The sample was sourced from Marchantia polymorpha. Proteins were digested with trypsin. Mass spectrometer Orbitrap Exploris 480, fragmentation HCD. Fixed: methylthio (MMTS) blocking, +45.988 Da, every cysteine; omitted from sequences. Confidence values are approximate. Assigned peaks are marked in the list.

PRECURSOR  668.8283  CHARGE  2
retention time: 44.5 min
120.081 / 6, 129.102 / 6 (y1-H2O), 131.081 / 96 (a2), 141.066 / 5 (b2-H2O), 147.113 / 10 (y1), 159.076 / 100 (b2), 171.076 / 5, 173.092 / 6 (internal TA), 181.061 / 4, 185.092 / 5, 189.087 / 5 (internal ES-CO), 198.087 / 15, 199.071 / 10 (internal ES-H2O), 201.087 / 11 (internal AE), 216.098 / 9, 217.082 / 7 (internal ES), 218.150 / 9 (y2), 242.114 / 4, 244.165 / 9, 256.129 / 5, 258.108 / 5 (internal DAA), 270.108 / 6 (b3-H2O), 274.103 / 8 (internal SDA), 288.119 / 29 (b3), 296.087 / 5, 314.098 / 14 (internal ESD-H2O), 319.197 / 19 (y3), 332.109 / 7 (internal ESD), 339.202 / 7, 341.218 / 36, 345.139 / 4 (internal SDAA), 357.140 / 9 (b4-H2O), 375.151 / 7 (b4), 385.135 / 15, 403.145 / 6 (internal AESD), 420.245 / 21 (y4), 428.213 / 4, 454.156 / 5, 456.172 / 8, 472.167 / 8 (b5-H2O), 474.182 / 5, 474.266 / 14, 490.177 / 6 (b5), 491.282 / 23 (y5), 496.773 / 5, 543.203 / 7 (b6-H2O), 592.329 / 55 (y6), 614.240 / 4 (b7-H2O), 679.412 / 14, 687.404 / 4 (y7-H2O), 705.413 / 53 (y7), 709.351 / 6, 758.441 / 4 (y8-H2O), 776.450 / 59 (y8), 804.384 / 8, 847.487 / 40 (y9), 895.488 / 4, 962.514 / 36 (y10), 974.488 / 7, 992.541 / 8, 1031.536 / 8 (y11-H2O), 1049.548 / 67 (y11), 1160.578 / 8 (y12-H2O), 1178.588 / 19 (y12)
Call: SAESDAALTATTAK (prob. 90%)
Modifications: none; Chemical formula: C54H93N15O24; Calculated monoisotopic mass: 1335.6518 Da; Precursor mass error: -7.3 ppm; Intensity explained: 79%; Cleavages seen: 12 of 13; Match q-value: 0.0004; Protein: Uncharacterized protein (MARPO_0112s0050, A0A2R6WC40); Organism: Marchantia polymorpha; Termini: one end was not made by the enzyme